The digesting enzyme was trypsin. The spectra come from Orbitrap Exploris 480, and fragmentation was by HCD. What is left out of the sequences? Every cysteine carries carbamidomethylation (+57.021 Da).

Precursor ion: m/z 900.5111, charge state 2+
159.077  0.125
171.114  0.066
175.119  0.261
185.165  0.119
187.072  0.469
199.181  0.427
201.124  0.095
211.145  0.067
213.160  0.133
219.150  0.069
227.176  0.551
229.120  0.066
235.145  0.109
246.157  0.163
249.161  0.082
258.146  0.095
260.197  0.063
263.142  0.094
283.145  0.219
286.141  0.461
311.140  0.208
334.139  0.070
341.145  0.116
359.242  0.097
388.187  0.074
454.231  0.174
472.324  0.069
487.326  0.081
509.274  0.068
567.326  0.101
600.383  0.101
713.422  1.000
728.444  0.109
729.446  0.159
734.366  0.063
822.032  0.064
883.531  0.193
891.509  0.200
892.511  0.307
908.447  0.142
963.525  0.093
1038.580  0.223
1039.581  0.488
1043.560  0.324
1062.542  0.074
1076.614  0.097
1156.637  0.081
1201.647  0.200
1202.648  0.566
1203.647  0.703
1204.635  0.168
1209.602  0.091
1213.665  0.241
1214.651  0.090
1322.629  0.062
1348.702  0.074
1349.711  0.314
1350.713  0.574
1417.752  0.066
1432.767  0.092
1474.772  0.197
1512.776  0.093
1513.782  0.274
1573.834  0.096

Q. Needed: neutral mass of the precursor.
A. 1799.008 Da. Working: subtract the proton mass 1.00728 from the m/z, then multiply by 2.

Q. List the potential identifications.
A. LLVGGFGLCGIPENLIK (99%)

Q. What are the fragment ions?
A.
y2+	260.20
y4+	487.33
y6+	713.42
y8+	883.53
y9+	1043.56
y10+	1156.64
y11+	1213.67
y13+	1417.75
y14+	1474.77
y15+	1573.83
b2+	227.18
a2+	199.18
precursor-H2O++	891.51
int(PEN)	341.15
int(IPEN)	454.23
Probably mixed in: GEVYFYFYQQLLAR [z=2] - y1+ 175.12, b2+ 187.07, y2+ 246.16, b3+ 286.14, y3+ 359.24, y4+ 472.32, y5+ 600.38, y6+ 728.44, y8+ 1038.58, y9+ 1201.65, y10+ 1348.70